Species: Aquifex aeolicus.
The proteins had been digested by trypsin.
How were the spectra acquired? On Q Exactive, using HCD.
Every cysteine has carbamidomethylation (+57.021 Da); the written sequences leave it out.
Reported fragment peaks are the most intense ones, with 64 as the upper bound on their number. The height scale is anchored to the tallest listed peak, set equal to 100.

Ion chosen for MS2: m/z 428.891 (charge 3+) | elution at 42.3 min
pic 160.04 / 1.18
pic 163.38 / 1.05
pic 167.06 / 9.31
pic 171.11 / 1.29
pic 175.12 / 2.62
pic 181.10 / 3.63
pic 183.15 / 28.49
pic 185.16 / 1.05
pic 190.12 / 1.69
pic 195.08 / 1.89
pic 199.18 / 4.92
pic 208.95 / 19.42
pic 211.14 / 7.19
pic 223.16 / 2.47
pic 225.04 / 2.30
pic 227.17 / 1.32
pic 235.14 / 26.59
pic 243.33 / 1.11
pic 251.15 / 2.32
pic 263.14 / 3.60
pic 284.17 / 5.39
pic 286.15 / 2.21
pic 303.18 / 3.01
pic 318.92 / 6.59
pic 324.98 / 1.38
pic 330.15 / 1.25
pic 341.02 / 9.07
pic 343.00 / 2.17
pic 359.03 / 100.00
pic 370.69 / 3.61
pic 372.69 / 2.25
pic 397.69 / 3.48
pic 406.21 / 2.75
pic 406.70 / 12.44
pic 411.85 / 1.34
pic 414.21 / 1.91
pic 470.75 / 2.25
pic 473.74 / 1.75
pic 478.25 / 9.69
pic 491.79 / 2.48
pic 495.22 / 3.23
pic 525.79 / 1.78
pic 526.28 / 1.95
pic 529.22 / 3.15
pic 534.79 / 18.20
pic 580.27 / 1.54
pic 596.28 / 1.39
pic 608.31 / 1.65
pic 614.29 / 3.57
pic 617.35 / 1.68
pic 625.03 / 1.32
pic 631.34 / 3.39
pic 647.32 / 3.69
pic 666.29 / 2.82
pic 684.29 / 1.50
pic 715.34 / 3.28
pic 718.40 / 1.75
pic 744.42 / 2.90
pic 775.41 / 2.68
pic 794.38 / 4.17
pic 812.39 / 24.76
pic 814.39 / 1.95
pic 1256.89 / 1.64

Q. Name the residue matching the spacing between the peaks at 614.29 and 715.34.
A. The two peaks differ by 101.05; this matches threonine (T), residue mass 101.05.

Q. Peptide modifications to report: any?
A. No, nothing to report.

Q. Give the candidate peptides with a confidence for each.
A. YVPLPTSQDHK (99%)

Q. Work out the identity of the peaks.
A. a2 235.14; b2 263.14; y2 284.17; y7-H2O++ 397.69; y7++ 406.70; internal PTSQD 529.22; y5-H2O 596.28; y5 614.29; internal PTSQDH 666.29; y6 715.34; y7-H2O 794.38; y7 812.39

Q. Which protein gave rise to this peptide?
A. Phosphoribosylamine--glycine ligase (purD, O66949), residues 204 to 214.

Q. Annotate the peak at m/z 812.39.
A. m/z 812.39 represents y7, namely the last 7 residues (PTSQDHK), charge 1+.